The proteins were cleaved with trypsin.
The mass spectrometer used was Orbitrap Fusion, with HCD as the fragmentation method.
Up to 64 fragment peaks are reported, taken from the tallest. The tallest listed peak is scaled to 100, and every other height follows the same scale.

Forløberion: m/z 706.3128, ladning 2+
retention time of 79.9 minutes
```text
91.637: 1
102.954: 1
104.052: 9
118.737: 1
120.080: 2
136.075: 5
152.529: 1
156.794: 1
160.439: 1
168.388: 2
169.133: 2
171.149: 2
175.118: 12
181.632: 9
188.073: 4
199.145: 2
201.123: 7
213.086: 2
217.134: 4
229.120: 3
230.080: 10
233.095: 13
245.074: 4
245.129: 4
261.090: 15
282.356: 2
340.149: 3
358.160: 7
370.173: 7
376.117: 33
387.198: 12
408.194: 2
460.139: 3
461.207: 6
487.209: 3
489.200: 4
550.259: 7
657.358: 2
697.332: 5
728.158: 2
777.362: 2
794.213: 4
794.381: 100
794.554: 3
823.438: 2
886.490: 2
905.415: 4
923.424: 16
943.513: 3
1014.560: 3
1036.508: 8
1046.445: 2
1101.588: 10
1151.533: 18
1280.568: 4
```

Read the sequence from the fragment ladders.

The precursor m/z of 706.3128 at charge 2+ translates to a neutral mass of 1410.611 Da.

The y series goes from the C-terminus, and its starting value is water plus a proton (19.018):
y1 175.118: +156.100 = R
y3 387.198: +212.080 = a gap consistent with D + P
y4 550.259: +163.061 = Y
y5 697.332: +147.073 = F
y6 794.381: +97.049 = P
y7 923.424: +129.043 = E
y8 1036.508: +113.084 = L/I
y9 1151.533: +115.025 = D
y10 1280.568: +129.035 = E
What remains between the final y ion and the whole peptide (MH+)? 131.05 = M

b ions: N-terminus first, starting mass one proton (1.007):
b2 261.090: +260.083 = a gap consistent with E + M
b3 376.117: +115.027 = D
b4 489.200: +113.083 = L/I

So far the sequence reads MEDLEPFY{212.080}R, with masses in place of the unread parts. Any L could be I.

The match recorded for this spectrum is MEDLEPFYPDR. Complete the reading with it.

212.080: PD, 212.080 by calculation
The whole peptide comes to 1410.613 Da, against 1410.611 measured.

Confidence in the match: very strong
Ion assignments: 104.052 is M immonium | 120.080 is F immonium | 136.075 is Y immonium | 175.118 is y(1) | 201.123 is int(DL-CO) | 213.086 is int(PD) | 217.134 is int(PF-CO) | 229.120 is int(DL) | 233.095 is a(2) | 245.074 is int(ED) | 245.129 is int(PF) | 261.090 is b(2) | 340.149 is int(EDL-H2O) | 358.160 is int(EDL) | 370.173 is y(3)-NH3 | 376.117 is b(3) | 387.198 is y(3) | 408.194 is int(PFY) | 461.207 is a(4) | 489.200 is b(4) | 550.259 is y(4) | 697.332 is y(5) | 777.362 is y(6)-NH3 | 794.381 is y(6) | 905.415 is y(7)-H2O | 923.424 is y(7) | 1036.508 is y(8) | 1151.533 is y(9) | 1280.568 is y(10)